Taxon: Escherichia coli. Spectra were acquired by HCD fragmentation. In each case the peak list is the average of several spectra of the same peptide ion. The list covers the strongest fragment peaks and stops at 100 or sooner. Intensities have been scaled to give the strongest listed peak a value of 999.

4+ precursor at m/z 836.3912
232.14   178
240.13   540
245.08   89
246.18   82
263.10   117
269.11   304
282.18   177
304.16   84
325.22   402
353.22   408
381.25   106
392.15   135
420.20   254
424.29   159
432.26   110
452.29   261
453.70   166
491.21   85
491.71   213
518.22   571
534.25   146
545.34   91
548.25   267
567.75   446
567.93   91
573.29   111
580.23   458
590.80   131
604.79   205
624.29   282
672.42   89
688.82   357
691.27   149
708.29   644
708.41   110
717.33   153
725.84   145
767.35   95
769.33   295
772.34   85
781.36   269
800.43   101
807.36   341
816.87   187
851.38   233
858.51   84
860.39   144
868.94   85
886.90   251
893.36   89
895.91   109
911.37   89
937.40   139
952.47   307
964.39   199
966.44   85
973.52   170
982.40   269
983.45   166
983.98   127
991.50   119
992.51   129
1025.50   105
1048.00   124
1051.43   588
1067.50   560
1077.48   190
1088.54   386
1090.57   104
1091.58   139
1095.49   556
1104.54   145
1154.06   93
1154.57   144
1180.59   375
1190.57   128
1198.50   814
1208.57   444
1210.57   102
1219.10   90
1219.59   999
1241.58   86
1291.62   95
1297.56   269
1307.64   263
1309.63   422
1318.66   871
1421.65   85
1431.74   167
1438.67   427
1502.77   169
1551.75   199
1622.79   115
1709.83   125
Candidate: HMTADAAAHEVIEGQ[+0.9840]ASALEELDDEYLKER
Estimated confidence: 99%
Mods: deamidation on Q15; Theoretical neutral mass: 3341.5358 Da; Intensity explained: 30%; Backbone bonds with an ion: 20 of 29; From protein: Phosphoenolpyruvate-protein phosphotransferase (ptsI, P08839); Protein's organism: Escherichia coli; Order not shown by the fragments: H1-M2, T3-A8, Q15-A16, D24-E25, E29-R30
Assigned peaks: 269.11 (b2+), 304.16 (y2+), 432.26 (y3+), 453.70 (b9++), 518.22 (b10++), 534.25 (y8++), 545.34 (y4+), 567.75 (b11++), 590.80 (y9++), 624.29 (b12++), 688.82 (b13++), 708.41 (y5+), 717.33 (b14++), 769.33 (b8+), 952.47 (y7+), 983.98 (y17++), 1025.50 (y28+++), 1067.50 (y8+), 1154.57 (y20++), 1180.59 (y9+), 1210.57 (y21-NH3++), 1219.10 (y21++), 1291.62 (y10-H2O+), 1309.63 (y10+), 1421.65 (y11-NH3+), 1438.67 (y11+), 1551.75 (y12+), 1622.79 (y13+), 1709.83 (y14+)